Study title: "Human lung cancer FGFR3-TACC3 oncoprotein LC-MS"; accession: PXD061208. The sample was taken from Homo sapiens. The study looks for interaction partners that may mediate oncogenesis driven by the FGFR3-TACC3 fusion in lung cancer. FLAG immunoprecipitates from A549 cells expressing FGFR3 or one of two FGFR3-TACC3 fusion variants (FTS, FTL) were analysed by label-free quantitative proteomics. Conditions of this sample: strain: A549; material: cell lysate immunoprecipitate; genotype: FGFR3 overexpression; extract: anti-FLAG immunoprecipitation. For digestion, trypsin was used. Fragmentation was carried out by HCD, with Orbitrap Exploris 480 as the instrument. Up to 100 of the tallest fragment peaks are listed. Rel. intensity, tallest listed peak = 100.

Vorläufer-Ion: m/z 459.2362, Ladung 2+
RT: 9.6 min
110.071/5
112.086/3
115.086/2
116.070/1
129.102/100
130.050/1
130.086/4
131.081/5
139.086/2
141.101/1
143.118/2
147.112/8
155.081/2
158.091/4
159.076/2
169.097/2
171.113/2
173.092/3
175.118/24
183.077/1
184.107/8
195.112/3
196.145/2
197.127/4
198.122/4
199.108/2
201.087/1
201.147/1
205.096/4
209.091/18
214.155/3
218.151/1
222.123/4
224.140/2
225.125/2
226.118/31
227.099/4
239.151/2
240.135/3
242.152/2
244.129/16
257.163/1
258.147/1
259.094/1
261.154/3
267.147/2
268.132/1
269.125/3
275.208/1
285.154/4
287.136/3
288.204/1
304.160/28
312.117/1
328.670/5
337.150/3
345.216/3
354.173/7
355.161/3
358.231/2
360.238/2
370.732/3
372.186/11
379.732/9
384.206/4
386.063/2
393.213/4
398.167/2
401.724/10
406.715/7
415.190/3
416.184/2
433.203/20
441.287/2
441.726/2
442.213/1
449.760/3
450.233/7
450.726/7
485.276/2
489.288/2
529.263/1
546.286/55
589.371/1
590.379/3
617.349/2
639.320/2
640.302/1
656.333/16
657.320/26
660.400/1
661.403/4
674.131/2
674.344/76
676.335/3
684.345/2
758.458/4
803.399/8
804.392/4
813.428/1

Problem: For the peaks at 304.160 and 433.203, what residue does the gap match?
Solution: Subtraction gives 129.043, which matches the residue mass of glutamate (E) (129.043).

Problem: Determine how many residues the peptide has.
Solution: 7 amino acid residues.

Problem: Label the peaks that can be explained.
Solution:
m/z 175.118: y1
m/z 304.160: y2
m/z 433.203: y3
m/z 546.286: y4
m/z 674.344: y5
m/z 401.724: y6(2+)
m/z 244.129: b2
m/z 372.186: b3
m/z 158.091: y1-17
m/z 287.136: y2-17
m/z 415.190: y3-18
m/z 529.263: y4-17
m/z 656.333: y5-18
m/z 657.320: y5-17
m/z 328.670: y5-18(2+)
m/z 393.213: y6-17(2+)
m/z 226.118: b2-18
m/z 227.099: b2-17
m/z 354.173: b3-18
m/z 355.161: b3-17
m/z 450.233: precursor-18(2+)
m/z 450.726: precursor-17(2+)
m/z 214.155: QI-28 internal
m/z 242.152: QI internal
m/z 259.094: EE internal
m/z 112.086: immonium R-17

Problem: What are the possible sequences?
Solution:
1. DKQIEER, probability 0.99

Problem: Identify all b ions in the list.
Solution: b2 and b3.

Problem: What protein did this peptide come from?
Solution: Histone acetyltransferase KAT7 (KAT7, O95251), residues 228 to 234.

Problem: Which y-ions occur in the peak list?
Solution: y1, y2, y3, y4, y5 and y6.

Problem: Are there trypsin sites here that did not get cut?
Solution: 1 in total, after K2.